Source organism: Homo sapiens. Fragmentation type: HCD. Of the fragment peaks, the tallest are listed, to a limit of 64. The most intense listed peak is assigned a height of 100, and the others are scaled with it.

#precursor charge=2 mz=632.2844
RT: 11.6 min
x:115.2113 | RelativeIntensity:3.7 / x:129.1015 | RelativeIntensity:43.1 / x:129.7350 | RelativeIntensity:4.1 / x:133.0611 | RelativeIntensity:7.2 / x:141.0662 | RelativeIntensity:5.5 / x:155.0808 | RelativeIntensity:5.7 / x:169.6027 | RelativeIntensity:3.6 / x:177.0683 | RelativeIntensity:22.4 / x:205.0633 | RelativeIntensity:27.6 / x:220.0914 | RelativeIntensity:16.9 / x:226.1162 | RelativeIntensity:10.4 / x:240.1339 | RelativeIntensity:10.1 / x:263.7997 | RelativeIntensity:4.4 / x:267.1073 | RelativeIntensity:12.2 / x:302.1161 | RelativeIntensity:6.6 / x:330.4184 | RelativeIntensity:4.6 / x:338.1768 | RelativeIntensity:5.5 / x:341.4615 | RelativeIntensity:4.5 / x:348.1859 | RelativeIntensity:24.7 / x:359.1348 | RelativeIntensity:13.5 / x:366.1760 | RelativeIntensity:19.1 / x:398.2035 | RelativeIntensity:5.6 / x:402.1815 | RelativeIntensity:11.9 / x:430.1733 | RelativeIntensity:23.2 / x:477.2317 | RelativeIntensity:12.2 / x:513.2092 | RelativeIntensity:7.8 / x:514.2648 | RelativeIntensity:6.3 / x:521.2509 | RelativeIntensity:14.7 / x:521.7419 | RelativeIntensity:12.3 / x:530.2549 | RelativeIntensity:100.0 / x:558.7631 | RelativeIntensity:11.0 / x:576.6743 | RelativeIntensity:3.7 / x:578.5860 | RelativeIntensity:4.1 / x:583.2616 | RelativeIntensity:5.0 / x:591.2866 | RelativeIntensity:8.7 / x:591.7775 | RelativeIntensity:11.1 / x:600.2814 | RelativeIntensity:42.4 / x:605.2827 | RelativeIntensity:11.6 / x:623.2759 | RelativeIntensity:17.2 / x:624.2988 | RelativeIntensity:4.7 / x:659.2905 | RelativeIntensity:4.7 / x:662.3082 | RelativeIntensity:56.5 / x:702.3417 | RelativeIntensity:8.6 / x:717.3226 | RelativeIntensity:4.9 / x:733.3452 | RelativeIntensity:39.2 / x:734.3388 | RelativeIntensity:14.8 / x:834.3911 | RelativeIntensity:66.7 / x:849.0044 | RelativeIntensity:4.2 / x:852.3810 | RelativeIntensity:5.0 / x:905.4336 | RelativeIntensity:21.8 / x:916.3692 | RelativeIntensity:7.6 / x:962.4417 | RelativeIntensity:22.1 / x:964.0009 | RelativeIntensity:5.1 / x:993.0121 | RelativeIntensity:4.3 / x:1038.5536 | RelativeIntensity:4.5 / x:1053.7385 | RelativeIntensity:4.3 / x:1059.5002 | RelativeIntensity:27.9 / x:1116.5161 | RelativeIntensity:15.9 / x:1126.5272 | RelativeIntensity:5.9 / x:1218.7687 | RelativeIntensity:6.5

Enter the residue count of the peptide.
Peptide length = 14 residues.

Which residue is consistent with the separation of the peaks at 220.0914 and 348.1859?
Spacing 128.0945 -> lysine (K), residue mass 128.0950.

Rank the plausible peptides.
M[+15.9949]GPGATAGGAEKSN (very high, 99%)

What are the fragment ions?
y12^2+ at 530.25, y9 at 834.39, y7 at 662.31, parent-64^2+ at 600.28, y8 at 733.35, y12 at 1059.50, b2 at 205.06, y3 at 348.19, b5 at 430.17, a2 at 177.07, y11 at 962.44, y10 at 905.43, b5-64 at 366.18, parent-18^2+ at 623.28, y2 at 220.09, y13 at 1116.52, y12-18^2+ at 521.25, b4 at 359.13, y12-17^2+ at 521.74, y4 at 477.23, a5 at 402.18, y6 at 605.28, y13^2+ at 558.76, internal-PGA at 226.12, b6-18 at 513.21, b11 at 916.37, y1 at 133.06, b3 at 302.12, internal-GP at 155.08, internal-PGATA at 398.20, b2-64 at 141.07, b11-64 at 852.38

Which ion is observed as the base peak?
Ion y12^2+ is the peak at m/z 530.2549: the last 12 residues (PGATAGGAEKSN), charge 2+.

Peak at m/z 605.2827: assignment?
m/z 605.2827: y6, the last 6 residues (GAEKSN), charge 1+.